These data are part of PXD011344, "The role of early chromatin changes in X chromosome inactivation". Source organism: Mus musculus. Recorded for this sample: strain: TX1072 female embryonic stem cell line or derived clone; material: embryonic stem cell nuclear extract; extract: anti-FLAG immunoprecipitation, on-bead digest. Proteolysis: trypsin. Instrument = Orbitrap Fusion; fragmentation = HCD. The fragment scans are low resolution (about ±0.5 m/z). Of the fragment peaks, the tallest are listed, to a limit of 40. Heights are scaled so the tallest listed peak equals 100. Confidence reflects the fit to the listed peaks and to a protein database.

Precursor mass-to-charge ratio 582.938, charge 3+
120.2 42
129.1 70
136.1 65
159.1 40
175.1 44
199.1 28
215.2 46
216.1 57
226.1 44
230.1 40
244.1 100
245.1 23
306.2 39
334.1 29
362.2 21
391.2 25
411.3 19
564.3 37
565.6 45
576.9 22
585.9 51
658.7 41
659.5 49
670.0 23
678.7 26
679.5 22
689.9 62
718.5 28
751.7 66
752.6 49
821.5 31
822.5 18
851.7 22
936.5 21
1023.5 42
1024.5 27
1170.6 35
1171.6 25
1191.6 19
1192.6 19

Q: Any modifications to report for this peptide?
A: No, nothing to report.

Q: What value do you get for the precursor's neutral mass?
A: That works out to 1745.792 Da: (m/z − 1.00728) × 3.

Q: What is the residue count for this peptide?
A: Peptide length = 15 residues.

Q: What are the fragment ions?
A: b2 (244.1), y1-H2O (129.1), a2 (216.1), y11++ (585.9), b2-H2O (226.1), imm F (120.2), y10 (1023.5), imm W (159.1), y5 (564.3), y11 (1170.6), y8 (821.5), y10 13C (1024.5), y12++ (678.7), y11 13C (1171.6), b3 (391.2), y12-H2O++ (670.0), y3 (362.2), y9 (936.5), y8++ (411.3), y8 13C (822.5)

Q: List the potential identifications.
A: NEFWFSDGSLSDKSK, probability 99%

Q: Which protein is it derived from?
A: Signal-induced proliferation-associated 1-like protein 2 (Sipa1l2, Q80TE4), residues 1544 to 1558.

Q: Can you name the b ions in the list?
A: b2 and b3.

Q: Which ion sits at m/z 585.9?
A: Peak m/z 585.9 -> y11++: the last 11 residues (FSDGSLSDKSK), charge 2+.